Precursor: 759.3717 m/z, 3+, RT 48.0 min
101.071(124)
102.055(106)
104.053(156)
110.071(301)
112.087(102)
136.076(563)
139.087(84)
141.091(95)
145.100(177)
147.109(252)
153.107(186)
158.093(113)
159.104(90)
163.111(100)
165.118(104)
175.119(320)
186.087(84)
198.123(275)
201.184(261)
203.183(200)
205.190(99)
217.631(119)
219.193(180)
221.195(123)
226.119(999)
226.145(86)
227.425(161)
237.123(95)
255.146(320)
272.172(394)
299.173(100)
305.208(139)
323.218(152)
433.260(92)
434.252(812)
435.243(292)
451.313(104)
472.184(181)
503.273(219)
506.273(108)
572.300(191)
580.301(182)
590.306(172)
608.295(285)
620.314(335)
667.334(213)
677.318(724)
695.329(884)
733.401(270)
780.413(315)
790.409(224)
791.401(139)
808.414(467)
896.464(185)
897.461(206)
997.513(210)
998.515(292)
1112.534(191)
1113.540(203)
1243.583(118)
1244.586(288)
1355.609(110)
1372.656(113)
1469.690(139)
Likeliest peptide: [+304.2054]-EC[+71.0371]SIPQMDTYLNAYPR [0.90]
Modifications: an iTRAQ 8-plex tag on the N-terminus and propionamide on C2
Elemental formula: C92[13C]7H154N25[15N]O31S2
Monoisotopic mass: 2275.0920 Da
Precursor mass error: +0.6 ppm
Bond coverage: 14 of 15
Protein match: Complement factor H (CFH, A0A452FF76)
Precursor neutral mass: 2275.093 Da
Ion assignments:
226.119 PQ internal
695.329 b3
434.252 b1
677.318 b3-H2O
136.076 Y immonium
808.414 b4
272.172 y2
620.314 y5
255.146 y2-NH3
175.119 y1
435.243 y3
608.295 b2
198.123 PQ-CO internal
733.401 y6
790.409 b4-H2O
667.334 a3
997.513 y8
897.461 y7 isotope
1113.540 y9 isotope
1112.534 y9
896.464 y7
580.301 a2
472.184 PQMD internal
104.053 M immonium
791.401 y13 2+
101.071 Q immonium
1243.583 y10
158.093 y1-NH3
506.273 y4
102.055 E immonium
112.087 R-NH3 immonium
299.173 LNA internal
186.087 NA internal

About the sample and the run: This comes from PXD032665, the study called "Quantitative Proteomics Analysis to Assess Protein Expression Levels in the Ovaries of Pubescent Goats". Source species: Capra hircus. The sample: strain: Anhui white goat; material: ovary; itraq mix: prepubertal and pubertal ovaries. Peptides were produced with trypsin as the protease. The peptides were measured on Q Exactive HF.